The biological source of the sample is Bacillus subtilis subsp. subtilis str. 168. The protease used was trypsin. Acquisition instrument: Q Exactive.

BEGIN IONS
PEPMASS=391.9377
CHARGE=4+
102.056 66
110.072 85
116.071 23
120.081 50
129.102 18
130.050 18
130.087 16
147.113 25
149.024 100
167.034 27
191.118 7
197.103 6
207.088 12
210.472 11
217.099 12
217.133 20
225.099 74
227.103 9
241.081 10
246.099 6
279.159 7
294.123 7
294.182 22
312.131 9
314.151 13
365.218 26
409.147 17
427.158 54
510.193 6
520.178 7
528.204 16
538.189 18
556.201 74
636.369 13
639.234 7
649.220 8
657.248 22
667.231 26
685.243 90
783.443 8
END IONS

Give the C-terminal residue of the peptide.
K, that is, lysine.

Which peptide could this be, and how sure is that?
  HSSDEEPFSALAFK 0.99

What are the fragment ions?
{"102.06": "E immonium", "110.07": "H immonium", "120.08": "F immonium", "129.10": "y1-18", "130.09": "y1-17", "147.11": "y1", "197.10": "a2", "207.09": "b2-18", "225.10": "b2", "227.10": "internal EP", "294.12": "b3-18", "294.18": "y2", "312.13": "b3", "365.22": "y3", "409.15": "b4-18", "427.16": "b4", "528.20": "a5", "538.19": "b5-18", "556.20": "b5", "636.37": "y6", "657.25": "a6", "667.23": "b6-18", "685.24": "b6", "783.44": "y7"}

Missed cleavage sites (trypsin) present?
None present.